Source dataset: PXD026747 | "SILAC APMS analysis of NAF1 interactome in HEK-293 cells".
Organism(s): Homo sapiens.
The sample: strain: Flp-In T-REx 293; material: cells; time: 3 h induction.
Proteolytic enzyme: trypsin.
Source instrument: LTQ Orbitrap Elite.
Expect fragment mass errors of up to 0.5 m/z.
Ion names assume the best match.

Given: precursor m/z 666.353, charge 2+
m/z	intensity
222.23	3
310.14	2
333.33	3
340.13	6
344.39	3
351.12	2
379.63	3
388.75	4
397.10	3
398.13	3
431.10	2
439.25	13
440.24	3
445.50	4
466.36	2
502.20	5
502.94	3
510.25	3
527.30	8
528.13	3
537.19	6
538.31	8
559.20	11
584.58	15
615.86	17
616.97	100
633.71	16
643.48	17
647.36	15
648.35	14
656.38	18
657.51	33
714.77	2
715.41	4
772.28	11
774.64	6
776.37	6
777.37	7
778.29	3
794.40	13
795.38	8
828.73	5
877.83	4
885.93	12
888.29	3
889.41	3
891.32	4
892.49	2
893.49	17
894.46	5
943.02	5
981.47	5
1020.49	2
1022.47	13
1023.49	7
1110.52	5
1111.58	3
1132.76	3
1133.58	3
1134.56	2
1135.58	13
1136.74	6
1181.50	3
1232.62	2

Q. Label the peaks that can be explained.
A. y2 = 222.23, y3 = 351.12, y4 = 466.36, y5 = 537.19, y7 = 794.40, y8 = 893.49, y9 = 1022.47, y10 = 1135.58, y11 = 1232.62, y11^2 = 616.97, b3 = 310.14, b4 = 439.25, b5 = 538.31, b9 = 981.47, b10 = 1110.52, b11 = 1181.50, y7-H2O = 776.37, y10-H2O^2 = 559.20, a5 = 510.25, parent-H2O^2 = 657.51, b4 iso1 = 440.24, y8 iso1 = 894.46, y9 iso1 = 1023.49, b10 iso1 = 1111.58, y10 iso1 = 1136.74

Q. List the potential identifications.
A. VPLEVQEADEAK[Label:2H(4)]
Posterior probability: 0.99

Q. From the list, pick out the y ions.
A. y2, y3, y4, y5, y7, y8, y9, y10 and y11.

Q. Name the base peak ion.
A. m/z 616.97 is identified as y11^2, representing the last 11 residues (PLEVQEADEAK), charge 2+.

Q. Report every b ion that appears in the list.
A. b3, b4, b5, b9, b10 and b11.